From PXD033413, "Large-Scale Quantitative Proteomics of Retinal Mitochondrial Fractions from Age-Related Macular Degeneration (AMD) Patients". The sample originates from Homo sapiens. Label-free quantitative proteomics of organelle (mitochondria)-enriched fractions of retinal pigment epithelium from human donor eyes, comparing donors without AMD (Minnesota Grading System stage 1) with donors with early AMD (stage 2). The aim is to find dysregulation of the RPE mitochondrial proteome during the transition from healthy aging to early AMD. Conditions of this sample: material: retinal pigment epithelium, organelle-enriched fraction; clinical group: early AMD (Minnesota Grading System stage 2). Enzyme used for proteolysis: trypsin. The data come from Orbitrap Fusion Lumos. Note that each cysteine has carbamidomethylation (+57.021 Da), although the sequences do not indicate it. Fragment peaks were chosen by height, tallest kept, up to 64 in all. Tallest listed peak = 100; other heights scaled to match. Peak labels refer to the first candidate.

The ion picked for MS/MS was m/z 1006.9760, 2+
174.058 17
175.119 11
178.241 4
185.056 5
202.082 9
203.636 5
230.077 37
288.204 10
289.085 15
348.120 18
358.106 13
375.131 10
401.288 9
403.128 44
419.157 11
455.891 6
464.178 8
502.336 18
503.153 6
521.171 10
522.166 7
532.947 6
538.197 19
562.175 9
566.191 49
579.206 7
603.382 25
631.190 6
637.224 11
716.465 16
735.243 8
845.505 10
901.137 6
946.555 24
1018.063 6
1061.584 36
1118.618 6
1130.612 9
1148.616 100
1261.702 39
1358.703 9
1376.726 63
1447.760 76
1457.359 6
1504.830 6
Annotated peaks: y1 at 175.119 | y2 at 288.204 | y3 at 401.288 | y4 at 502.336 | y5 at 603.382 | y6 at 716.465 | y7 at 845.505 | y8 at 946.555 | y9 at 1061.584 | y10 at 1148.616 | y11 at 1261.702 | y12 at 1376.726 | y13 at 1447.760 | b1 at 174.058 | b2 at 289.085 | b3 at 403.128 | b4 at 566.191 | b5 at 637.224 | y10-18 at 1130.612 | y12-18 at 1358.703 | a3 at 375.131 | a4 at 538.197 | int(DN-28) at 202.082 | int(DN) at 230.077 | int(DNYA) at 464.178
Peptide: (ac)-MDNYADLSDTELTTLLR
Confidence in the match: confident, 99%
Modifications: acetylation on the N-terminus; Monoisotopic mass: 2011.9408 Da; Precursor error: -1.7 ppm; Explained intensity: 81%; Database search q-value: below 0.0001; Precursor neutral mass: 2011.937 Da